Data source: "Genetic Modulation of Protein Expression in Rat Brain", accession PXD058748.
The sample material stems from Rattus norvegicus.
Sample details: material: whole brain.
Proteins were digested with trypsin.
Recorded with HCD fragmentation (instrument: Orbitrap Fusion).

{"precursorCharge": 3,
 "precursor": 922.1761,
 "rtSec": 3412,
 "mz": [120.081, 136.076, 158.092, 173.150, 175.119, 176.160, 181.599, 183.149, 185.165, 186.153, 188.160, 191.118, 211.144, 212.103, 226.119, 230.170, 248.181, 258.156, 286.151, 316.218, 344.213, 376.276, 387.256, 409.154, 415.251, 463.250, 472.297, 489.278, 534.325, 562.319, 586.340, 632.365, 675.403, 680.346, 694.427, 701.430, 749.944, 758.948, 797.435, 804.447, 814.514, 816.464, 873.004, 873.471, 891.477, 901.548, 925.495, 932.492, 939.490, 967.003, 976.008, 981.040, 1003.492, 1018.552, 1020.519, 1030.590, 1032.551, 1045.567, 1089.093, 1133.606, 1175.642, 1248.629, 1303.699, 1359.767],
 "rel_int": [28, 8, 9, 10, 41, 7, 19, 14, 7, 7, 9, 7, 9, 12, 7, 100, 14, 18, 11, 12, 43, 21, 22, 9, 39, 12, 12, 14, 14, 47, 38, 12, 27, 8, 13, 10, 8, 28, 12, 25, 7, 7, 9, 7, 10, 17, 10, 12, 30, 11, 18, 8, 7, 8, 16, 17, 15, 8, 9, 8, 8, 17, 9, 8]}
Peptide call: [TMT6plex]-NAFLESELDEK[TMT6plex]ESLLVSVQR
ID confidence: 99%
Precursor mass error: +0.2 ppm; Explained intensity: 67%; Bonds covered: 17 of 19; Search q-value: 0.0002; Protein match: Nuclear distribution protein nudE-like 1 (Ndel1, Q78PB6); Precursor neutral mass: 2763.506 Da; Order not shown by the fragments: S17-Q19
Marked peaks:
120.08	imm F
158.09	y1-NH3
175.12	y1
230.17	tag ion
286.15	y2-NH3
316.22	a1
344.21	b1
387.26	a2
415.25	b2
489.28	y4
534.33	a3
562.32	b3
675.40	b4
694.43	y10++
701.43	y6
749.94	y11-H2O++
758.95	y11++
804.45	b5
814.51	y7
816.46	y12++
873.00	y13++
873.47	b6-H2O
891.48	b6
901.55	y8
932.49	b12++
967.00	b13-H2O++
976.01	b13++
981.04	y15++
1003.49	b7-NH3
1020.52	b7
1030.59	y9
1032.55	b14++
1045.57	y16++
1089.09	b15++
1133.61	b8
1175.64	y18++
1248.63	b9